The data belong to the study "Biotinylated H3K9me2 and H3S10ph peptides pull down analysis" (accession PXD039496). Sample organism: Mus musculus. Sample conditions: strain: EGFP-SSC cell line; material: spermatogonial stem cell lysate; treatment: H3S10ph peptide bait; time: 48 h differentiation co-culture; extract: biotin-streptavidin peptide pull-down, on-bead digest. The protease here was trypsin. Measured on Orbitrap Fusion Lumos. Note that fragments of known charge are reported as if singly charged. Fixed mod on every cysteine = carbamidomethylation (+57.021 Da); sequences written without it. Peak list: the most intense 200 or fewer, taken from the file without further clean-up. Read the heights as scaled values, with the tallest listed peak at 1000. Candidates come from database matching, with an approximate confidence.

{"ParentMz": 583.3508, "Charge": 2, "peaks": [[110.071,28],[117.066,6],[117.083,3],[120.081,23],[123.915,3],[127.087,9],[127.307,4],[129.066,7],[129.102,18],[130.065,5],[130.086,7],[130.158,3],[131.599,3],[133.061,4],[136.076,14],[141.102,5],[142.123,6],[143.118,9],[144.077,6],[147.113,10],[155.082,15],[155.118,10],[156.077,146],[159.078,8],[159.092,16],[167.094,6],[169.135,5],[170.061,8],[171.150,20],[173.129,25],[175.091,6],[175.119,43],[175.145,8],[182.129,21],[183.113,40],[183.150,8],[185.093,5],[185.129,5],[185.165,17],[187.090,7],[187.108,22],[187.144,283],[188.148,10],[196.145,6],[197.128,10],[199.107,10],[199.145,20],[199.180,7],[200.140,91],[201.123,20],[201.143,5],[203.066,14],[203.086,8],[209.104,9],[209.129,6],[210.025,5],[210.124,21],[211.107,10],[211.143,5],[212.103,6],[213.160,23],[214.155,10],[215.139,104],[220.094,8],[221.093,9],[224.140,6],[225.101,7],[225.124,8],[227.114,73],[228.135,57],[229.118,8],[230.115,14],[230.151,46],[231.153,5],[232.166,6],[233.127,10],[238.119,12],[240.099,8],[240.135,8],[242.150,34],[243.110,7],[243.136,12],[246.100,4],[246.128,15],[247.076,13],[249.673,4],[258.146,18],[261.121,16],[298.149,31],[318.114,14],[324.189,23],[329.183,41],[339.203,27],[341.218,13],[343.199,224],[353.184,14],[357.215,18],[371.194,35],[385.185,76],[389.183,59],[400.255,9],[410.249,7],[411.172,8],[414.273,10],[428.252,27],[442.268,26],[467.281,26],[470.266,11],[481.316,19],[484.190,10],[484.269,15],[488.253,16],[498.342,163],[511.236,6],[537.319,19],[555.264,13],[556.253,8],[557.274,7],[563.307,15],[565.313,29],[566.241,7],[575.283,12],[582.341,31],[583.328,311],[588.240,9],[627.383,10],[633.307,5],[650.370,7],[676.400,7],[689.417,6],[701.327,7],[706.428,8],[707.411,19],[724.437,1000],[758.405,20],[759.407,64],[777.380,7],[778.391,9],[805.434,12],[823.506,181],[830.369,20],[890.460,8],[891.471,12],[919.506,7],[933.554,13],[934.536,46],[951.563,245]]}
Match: TIQVPEPILR
How sure: high
Modified residues: none
Precursor mass error: +0.3 ppm
Intensity explained: 55%
Bond coverage: 6 of 9
Residues whose order the peaks leave open: T1-I2, P7-L9
Assigned peaks: 175.119 -> y1 +R, 498.342 -> y4 +PIL, 627.383 -> y5 +E, 724.437 -> y6 +P, 823.506 -> y7 +V, 951.563 -> y8 +Q, 215.139 -> b2 +TI, 343.199 -> b3 +Q, 442.268 -> b4 +V, 481.316 -> y4-NH3, 706.428 -> y6-H2O, 707.411 -> y6-NH3, 933.554 -> y8-H2O, 934.536 -> y8-NH3, 467.281 -> y8-H2O²⁺, 197.128 -> b2-H2O, 187.144 -> a2, 414.273 -> a4, 183.150 -> internal PI-CO, 200.140 -> internal QV-CO, 211.143 -> internal PI, 214.155 -> internal IQ-CO, 228.135 -> internal QV, 242.150 -> internal IQ, 341.218 -> internal IQV, 188.148 -> a2+i, 201.143 -> internal QV-CO+i